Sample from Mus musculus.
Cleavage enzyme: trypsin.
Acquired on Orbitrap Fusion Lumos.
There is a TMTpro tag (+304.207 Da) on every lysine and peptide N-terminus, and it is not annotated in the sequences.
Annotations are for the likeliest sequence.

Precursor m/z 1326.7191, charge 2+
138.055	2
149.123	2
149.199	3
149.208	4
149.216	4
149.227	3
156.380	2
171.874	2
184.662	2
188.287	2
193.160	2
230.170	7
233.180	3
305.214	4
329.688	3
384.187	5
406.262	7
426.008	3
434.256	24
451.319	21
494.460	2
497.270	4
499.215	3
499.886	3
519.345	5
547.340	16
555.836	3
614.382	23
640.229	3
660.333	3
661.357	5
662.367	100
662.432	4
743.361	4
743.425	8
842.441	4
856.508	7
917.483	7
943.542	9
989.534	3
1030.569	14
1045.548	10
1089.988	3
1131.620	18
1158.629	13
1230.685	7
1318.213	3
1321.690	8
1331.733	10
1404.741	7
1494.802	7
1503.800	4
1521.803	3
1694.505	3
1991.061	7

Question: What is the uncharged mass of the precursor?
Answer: 2651.424 Da; that is (m/z − 1.00728) times 2.

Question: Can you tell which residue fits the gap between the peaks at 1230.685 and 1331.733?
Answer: The residue matching the gap of 101.048 is threonine (T), residue mass 101.048.

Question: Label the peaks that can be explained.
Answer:
451.319  y1 +K
614.382  y2 +Y
743.425  y3 +E
856.508  y4 +L
943.542  y5 +S
1030.569  y6 +S
1131.620  y7 +T
1230.685  y8 +V
1331.733  y9 +T
1494.802  y10 +Y
1991.061  y15
434.256  b1 +E
547.340  b2 +I
662.367  b3 +D
917.483  b6 +PGT
1045.548  b7 +Q
1158.629  b8 +L
1321.690  b9 +Y
1521.803  b11 +TV
1404.741  b10-H2O
1503.800  b11-H2O
406.262  a1
519.345  a2
384.187  internal-PGTQ
497.270  internal-PGTQL
660.333  internal-PGTQLY
305.214  intact tag

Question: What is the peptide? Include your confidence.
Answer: EIDPGTQLYTVTSSLEYK - 0.99